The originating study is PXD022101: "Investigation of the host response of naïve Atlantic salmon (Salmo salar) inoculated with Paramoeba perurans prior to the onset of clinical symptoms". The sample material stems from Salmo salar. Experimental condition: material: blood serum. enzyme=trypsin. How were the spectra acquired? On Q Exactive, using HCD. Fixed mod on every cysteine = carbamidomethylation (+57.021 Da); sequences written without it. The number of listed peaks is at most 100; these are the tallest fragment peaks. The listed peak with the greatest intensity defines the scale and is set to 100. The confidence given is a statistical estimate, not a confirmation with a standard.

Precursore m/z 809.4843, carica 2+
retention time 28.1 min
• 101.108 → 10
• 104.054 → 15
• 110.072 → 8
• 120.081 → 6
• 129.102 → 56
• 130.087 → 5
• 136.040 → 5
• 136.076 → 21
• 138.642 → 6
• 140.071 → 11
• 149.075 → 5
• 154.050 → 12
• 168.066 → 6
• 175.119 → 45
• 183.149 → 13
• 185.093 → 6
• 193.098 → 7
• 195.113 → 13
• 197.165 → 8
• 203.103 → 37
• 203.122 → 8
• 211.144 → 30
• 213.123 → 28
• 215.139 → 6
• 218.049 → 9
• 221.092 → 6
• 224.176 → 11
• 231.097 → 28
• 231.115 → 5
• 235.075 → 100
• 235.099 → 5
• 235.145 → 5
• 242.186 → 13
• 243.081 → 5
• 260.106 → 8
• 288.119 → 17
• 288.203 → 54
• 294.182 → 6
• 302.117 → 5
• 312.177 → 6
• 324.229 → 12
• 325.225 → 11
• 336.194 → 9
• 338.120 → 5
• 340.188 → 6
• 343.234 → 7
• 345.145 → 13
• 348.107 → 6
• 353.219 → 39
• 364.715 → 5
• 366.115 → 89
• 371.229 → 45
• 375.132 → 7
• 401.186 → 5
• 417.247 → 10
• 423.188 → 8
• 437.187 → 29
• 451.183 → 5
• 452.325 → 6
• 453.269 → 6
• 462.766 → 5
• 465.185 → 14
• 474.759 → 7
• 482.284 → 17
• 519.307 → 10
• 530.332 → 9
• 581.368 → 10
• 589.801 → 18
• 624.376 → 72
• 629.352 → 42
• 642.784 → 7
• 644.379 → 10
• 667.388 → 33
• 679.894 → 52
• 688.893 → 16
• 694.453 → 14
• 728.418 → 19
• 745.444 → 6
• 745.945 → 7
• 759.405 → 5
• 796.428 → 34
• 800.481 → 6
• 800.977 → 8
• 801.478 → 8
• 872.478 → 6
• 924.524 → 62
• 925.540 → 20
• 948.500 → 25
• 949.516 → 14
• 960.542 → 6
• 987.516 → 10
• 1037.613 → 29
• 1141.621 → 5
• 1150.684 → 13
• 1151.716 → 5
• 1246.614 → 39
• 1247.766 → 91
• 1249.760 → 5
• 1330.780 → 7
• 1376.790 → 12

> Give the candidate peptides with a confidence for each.
  KLEPLIKEHIELR: 0.99

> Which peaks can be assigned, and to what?
101.108 a_1; 110.072 H immonium; 175.119 y_1; 183.149 internal-PL-CO; 211.144 internal-PL; 224.176 b_2-H2O; 242.186 b_2; 288.203 y_2; 324.229 internal-PLI; 340.188 internal-LEP; 343.234 a_3; 353.219 b_3-H2O; 371.229 b_3; 417.247 y_3; 452.325 internal-PLIK; 453.269 internal-LEPL; 462.766 y_7++; 519.307 y_8++; 530.332 y_4; 581.368 b_5; 624.376 y_10++; 667.388 y_5; 679.894 y_11-H2O++; 688.893 y_11++; 694.453 b_6; 745.444 y_12++; 745.945 y_12++ M+1; 796.428 y_6; 800.481 precursor-H2O++; 800.977 precursor-NH3++; 801.478 precursor-NH3++ M+1; 924.524 y_7; 1037.613 y_8; 1150.684 y_9; 1247.766 y_10; 1330.780 b_11; 1376.790 y_11

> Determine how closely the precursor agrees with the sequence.
The error is -4.5 ppm relative to the theoretical m/z of 809.4880.

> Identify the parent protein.
Apolipoprotein A-I isoform X1 (LOC100136573, A0A1S3NQ06), residues 138 to 150 (not unique: other genes encoding it, 1).

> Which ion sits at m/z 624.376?
For m/z 624.376, the assignment is y_10++: the last 10 residues (PLIKEHIELR), charge 2+.

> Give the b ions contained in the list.
b2, b3, b5, b6 and b11.